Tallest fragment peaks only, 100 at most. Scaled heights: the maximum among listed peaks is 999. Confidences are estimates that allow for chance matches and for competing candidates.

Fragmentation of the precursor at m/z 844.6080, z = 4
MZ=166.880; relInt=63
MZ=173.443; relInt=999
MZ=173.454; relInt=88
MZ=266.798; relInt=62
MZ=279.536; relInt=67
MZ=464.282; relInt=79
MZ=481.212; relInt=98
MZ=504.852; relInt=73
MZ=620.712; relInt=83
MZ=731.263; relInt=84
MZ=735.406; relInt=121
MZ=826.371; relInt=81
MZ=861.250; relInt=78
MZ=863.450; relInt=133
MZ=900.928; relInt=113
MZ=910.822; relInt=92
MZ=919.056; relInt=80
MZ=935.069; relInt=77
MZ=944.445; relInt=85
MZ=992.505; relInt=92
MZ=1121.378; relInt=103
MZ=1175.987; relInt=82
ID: C[+58.0055]AC[+58.0055]SNHEPYFGYSGAFKC[+58.0055]LMEGAGDVAFVK
Probability correct: 0.90
Chemical formula: C148H211N35O48S4
Calculated mass: 3374.4029 Da
Precursor error: +0.0 ppm
Share of listed intensity explained: 28%
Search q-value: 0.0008
Organism: Bos taurus
Precursor neutral mass: 3374.403 Da
Stretches of unproven order: C1-E7, P8-Y9, F10-Y12, G14-M20, G22-A23, G24-V26, A27-K30
Ion assignments: y4 (464.282), y7 (735.406), y9 (863.450), y10 (992.505), y17++ (900.928), y18++ (944.445), b7 (861.250), b9 (1121.378)

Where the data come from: The material is from Homo sapiens. Protease used: trypsin. Spectra were acquired on Orbitrap Fusion.